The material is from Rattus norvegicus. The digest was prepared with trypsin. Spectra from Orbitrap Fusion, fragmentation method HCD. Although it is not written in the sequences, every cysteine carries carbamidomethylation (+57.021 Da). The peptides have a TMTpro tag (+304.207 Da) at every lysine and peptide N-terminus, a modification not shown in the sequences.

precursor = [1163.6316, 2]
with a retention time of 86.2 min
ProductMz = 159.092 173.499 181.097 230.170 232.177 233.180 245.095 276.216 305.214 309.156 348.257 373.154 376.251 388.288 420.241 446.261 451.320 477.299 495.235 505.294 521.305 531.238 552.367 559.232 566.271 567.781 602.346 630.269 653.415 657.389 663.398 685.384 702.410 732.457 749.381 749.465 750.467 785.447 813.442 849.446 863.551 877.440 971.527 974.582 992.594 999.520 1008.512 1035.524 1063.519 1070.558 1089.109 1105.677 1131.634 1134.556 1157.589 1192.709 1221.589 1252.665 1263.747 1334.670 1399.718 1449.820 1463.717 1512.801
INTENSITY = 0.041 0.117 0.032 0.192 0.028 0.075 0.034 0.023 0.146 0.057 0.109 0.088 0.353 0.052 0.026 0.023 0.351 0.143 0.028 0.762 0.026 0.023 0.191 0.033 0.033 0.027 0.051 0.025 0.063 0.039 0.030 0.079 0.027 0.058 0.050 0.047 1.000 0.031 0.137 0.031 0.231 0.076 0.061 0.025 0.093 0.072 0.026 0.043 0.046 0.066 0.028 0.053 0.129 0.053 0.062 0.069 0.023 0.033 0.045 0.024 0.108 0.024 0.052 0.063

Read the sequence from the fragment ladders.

Given a precursor m/z of 1163.6316 and a charge of 2+, the neutral mass equals 2325.249 Da.

Reading the y ions from the C-terminus, with water plus a proton (19.018) as the start:
y1 451.320: +432.302 = K(+304.21)
y2 552.367: +101.047 = T
y3 653.415: +101.048 = T
y4 750.467: +97.052 = P
y5 863.551: +113.084 = L/I
y6 992.594: +129.043 = E
y7 1105.677: +113.083 = L/I
y8 1192.709: +87.032 = S
y9 1263.747: +71.038 = A
y10 1449.820: +186.073 = W
Remaining mass between the last y ion and MH+: 876.44 = a gap, left open

For the b series, read from the N-terminus and start from a proton (1.007):
b1 376.251: +375.244 = A with the terminal +304.21
b2 505.294: +129.043 = E
b3 602.346: +97.052 = P
b4 749.381: +147.035 = M(+15.99)
b5 877.440: +128.059 = Q
b6 1063.519: +186.079 = W
b7 1134.556: +71.037 = A
b8 1221.589: +87.033 = S
b9 1334.670: +113.081 = L/I
b10 1463.717: +129.047 = E

For the matched peptide, AEPM[Oxidation]QWASLELPTTK, the calculated mass is 2325.254 Da. The mass differences alone cannot distinguish L from I.

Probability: 99%
Assigned peaks: 451.32 -> y1 | 552.37 -> y2 | 653.42 -> y3 | 750.47 -> y4 | 863.55 -> y5 | 992.59 -> y6 | 1105.68 -> y7 | 1192.71 -> y8 | 1263.75 -> y9 | 1449.82 -> y10 | 376.25 -> b1 | 505.29 -> b2 | 602.35 -> b3 | 749.38 -> b4 | 877.44 -> b5 | 1063.52 -> b6 | 1134.56 -> b7 | 1221.59 -> b8 | 1334.67 -> b9 | 1463.72 -> b10 | 732.46 -> y4-H2O | 974.58 -> y6-H2O | 685.38 -> b4-CH4SO | 813.44 -> b5-CH4SO | 999.52 -> b6-CH4SO | 1070.56 -> b7-CH4SO | 1157.59 -> b8-CH4SO | 1399.72 -> b10-CH4SO | 1512.80 -> b11-CH4SO | 348.26 -> a1 | 477.30 -> a2 | 849.45 -> a5 | 1035.52 -> a6 | 1131.63 -> parent-CH4SO 2+ | 245.10 -> internal PM[Oxidation] | 373.15 -> internal PM[Oxidation]Q | 559.23 -> internal PM[Oxidation]QW | 630.27 -> internal PM[Oxidation]QWA | 159.09 -> immonium W | 305.21 -> cleaved tag